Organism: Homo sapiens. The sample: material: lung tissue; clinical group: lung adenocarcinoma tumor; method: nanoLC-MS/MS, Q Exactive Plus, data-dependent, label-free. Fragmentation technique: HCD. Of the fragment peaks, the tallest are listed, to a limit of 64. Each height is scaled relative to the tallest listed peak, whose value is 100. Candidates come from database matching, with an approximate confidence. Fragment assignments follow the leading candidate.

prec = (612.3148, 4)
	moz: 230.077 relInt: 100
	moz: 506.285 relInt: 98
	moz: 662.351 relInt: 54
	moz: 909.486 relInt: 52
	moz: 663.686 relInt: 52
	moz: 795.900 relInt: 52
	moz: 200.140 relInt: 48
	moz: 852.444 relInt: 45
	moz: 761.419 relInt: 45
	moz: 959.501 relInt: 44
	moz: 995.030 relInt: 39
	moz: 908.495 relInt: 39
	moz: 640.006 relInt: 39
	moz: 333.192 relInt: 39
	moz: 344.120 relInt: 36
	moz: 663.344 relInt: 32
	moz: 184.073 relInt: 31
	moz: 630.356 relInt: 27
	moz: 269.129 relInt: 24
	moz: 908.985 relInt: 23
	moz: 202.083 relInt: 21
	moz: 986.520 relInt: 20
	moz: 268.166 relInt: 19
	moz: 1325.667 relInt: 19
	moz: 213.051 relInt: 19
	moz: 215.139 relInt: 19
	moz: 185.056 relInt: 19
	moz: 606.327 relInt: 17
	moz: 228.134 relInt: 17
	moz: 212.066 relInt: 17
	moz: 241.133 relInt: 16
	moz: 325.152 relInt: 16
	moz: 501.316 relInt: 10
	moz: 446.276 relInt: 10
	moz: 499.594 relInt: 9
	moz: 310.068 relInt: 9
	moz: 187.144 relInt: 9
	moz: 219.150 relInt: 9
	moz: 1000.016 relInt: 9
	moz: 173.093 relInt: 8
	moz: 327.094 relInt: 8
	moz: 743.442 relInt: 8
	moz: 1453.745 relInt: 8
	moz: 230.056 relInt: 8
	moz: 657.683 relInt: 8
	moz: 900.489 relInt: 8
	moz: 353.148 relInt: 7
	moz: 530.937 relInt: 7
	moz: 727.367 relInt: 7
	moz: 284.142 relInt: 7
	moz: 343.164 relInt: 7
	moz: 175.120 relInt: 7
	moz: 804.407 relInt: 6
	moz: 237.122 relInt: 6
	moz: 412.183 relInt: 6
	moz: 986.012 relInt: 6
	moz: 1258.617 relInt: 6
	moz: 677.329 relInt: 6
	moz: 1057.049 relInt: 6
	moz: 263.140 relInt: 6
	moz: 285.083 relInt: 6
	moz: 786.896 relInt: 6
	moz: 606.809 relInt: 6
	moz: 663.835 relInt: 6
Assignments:
173.09 → int. AT
187.14 → int. TL-CO
200.14 → int. NI-CO
202.08 → a2
212.07 → b2-H2O
213.05 → b2-NH3
215.14 → int. TL
228.13 → int. NI
230.08 → b2
327.09 → b3-NH3
333.19 → y2
343.16 → int. DNI
344.12 → b3
446.28 → y3
530.94 → y13+++
606.33 → y15+++
640.01 → y16+++
662.35 → y5
663.34 → y11++
663.69 → y17+++
727.37 → y12++
761.42 → y6
786.90 → y13-H2O++
795.90 → y13++
852.44 → y14++
908.50 → y7
908.99 → y15++
909.49 → y15++ M+1
959.50 → y16++
986.01 → y17-H2O++
986.52 → y17-NH3++
995.03 → y17++
1325.67 → y11
1453.75 → y12
Interpretation: NDNIATLLHQSSDKFVSELWK via the M+1 peak (strong)
Modified residues: none | Chemical formula: C109H169N29O35 | Backbone bonds with an ion: 14 of 20 | Protein: Myosin-9 (MYH9, P35579) | Location: 593-613 | Taxon: Homo sapiens | Measured neutral mass: 2445.230 Da (M+1 peak) | Order taken from the database: N1-D2, S11-K14, S17-E18, W20-K21